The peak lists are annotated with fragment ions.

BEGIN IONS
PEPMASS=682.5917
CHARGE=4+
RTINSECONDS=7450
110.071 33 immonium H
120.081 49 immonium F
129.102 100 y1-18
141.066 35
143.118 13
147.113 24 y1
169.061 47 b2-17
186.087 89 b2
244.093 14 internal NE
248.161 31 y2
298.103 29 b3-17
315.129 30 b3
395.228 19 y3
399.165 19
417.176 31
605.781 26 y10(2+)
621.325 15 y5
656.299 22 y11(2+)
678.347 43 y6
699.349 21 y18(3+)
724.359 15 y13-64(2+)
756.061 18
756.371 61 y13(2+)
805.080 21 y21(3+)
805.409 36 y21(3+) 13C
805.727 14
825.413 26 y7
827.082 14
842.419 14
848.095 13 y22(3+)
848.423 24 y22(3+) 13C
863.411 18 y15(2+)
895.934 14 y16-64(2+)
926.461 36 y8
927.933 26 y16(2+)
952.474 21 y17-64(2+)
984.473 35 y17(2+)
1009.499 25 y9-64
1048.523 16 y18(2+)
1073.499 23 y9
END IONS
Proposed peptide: ANEFGIKLEDVSITHM[Oxidation]TFGPEFTK
P(correct): 99%
Mods: oxidation on M16; Mass error: +4.2 ppm; Cleavages seen: 17 of 23; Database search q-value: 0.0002; From protein: Prohibitin-1 (PHB1, P40961); Position in protein: 160-183; Taxon: Saccharomyces cerevisiae

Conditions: The sample analysed here came from Saccharomyces cerevisiae. Experimental condition: material: mitochondria. Digestion of the proteins employed trypsin. The data come from Orbitrap Exploris 480.